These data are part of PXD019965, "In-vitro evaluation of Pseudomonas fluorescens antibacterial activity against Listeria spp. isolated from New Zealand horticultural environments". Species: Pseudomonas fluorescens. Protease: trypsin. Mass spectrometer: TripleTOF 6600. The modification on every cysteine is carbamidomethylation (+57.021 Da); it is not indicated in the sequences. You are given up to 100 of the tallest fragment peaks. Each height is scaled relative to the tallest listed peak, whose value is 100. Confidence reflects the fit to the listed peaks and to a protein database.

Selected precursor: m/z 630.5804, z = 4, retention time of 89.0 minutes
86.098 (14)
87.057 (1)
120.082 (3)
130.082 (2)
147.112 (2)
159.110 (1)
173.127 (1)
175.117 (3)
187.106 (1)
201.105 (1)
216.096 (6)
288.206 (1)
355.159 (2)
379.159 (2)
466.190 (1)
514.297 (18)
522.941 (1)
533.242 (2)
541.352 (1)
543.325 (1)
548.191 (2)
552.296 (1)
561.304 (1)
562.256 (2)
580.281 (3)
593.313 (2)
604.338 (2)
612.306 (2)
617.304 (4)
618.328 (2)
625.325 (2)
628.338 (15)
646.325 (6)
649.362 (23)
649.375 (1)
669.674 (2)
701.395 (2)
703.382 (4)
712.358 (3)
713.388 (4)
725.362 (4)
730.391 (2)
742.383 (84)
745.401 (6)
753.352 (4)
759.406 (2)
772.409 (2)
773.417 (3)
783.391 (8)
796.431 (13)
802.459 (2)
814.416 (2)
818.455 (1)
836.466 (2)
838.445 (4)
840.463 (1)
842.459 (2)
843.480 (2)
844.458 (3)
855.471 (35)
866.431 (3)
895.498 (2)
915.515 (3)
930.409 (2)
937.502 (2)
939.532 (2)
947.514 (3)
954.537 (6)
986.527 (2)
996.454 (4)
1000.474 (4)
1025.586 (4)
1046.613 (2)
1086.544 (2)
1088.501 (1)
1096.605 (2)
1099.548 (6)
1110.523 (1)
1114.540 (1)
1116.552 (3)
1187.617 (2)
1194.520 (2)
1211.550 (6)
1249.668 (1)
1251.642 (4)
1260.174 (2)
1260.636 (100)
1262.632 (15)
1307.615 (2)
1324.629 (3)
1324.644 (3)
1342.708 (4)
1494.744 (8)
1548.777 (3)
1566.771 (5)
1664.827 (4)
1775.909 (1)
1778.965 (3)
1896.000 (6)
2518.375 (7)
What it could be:
#1 TNYSNPPTHGAAIVAAVLNNPELR - confident
Molecular formula: C110H175N33O35; Calculated monoisotopic mass: 2518.2928 Da; Share of listed intensity explained: 42%; Bond coverage: 14 of 23; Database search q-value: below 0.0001; Order not fixed by the main ion series: T1-N2, N5-A12, P21-E22
Assigned peaks:
175.117: y1
288.206: y2
514.297: y4
628.338: y5
742.383: y6
855.471: y7
954.537: y8
1025.586: y9
1096.605: y10
216.096: b2
379.159: b3
466.190: b4
1211.550: b12
1324.629: b13
712.358: b14 2+
1494.744: b15
783.391: b16 2+
1664.827: b17
1116.552: b22 2+
725.362: y6-NH3
838.445: y7-NH3
937.502: y8-NH3
1194.520: b12-NH3
1307.615: b13-NH3
86.098: L/I immonium
87.057: N immonium